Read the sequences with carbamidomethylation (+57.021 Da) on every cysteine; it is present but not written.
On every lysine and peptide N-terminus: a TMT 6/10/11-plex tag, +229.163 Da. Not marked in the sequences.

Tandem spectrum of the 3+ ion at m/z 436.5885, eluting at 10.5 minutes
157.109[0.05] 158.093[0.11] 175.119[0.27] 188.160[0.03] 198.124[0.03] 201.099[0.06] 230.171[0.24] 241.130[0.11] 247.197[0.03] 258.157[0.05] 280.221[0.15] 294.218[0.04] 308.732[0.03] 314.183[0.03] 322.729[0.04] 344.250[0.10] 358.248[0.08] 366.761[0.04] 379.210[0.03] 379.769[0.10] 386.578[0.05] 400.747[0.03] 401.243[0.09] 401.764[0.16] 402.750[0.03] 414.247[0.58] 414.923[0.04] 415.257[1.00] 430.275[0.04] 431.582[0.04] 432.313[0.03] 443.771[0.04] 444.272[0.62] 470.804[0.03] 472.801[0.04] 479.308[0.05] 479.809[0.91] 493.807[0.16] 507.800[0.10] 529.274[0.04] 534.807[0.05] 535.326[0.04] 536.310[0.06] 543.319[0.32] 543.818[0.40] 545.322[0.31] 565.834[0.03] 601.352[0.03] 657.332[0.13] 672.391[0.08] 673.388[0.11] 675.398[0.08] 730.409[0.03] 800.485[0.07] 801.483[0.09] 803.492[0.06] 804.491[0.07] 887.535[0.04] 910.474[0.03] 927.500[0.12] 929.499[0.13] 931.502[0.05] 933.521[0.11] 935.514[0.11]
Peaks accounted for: y1 = 175.119; b1(2+) = 294.218; b2(2+) = 322.729; b3(2+) = 358.248; b5 = 887.535; b5(2+) = 444.272; b6(2+) = 493.807; y1-18 = 157.109; y1-17 = 158.093; y2-64 = 258.157; y4-64 = 414.247; y5-64 = 529.274; y7-64 = 657.332; parent-64(3+) = 415.257; whole tag = 230.171
Candidate sequences:
1. KGADGVM[Oxidation]R, probability 98%
Modifications: oxidation on M7 | Elemental formula: C49[13C]8H100N14[15N]2O16S | Monoisotopic mass: 1306.7433 Da | Precursor error: +0.3 ppm | Matched intensity: 42% | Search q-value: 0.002 | Observed mass: 1306.744 Da | Stretches of unproven order: D4-G5

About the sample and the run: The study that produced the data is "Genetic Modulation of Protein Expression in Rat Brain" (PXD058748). The specimen is from Rattus norvegicus. Experimental condition: material: whole brain. The proteins were cleaved with trypsin. Acquisition: HCD on Orbitrap Fusion.